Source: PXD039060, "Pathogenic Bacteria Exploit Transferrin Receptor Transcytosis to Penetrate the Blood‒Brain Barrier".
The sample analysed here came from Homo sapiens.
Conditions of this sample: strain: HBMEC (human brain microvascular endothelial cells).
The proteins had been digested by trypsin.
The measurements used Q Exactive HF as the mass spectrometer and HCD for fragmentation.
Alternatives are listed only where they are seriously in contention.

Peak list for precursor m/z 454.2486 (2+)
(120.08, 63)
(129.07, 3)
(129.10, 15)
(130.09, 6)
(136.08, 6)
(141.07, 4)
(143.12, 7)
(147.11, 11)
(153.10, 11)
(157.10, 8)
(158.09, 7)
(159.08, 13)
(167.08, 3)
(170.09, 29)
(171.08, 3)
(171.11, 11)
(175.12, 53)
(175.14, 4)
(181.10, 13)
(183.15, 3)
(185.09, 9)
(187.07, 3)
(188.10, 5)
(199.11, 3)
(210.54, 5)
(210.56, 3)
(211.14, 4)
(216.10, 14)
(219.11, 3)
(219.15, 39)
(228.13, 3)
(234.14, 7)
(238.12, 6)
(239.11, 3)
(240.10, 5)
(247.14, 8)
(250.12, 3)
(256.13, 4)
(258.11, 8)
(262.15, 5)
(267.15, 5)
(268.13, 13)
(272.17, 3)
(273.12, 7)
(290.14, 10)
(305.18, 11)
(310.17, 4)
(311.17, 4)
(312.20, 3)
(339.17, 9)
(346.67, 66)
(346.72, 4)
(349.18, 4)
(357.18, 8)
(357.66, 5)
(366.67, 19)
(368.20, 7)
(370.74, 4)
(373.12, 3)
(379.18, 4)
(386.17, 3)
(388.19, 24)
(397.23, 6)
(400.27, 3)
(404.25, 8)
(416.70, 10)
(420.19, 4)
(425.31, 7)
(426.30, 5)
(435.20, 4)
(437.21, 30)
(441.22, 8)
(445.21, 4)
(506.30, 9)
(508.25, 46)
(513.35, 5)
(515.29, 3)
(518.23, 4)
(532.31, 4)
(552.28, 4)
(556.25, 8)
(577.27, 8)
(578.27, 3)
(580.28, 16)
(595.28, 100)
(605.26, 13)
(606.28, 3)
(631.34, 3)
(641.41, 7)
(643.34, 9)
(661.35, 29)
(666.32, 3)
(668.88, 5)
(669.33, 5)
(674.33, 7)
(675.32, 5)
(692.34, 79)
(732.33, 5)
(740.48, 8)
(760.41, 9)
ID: FVEQVASK
Assignment confidence: 98%
Chemical formula: C41H66N10O13
Monoisotopic mass: 906.4811 Da
Matched intensity: 20%
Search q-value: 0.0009
Protein: La-related protein 4 (LARP4, Q71RC2)
Residues: 4-11
Order taken from the database: none
Explained peaks:
120.08  imm F
129.10  y1-H2O
130.09  y1-NH3
147.11  y1
219.15  a2
234.14  y2
247.14  b2
305.18  y3
404.25  y4
515.29  y5-NH3
532.31  y5
643.34  y6-H2O
661.35  y6
760.41  y7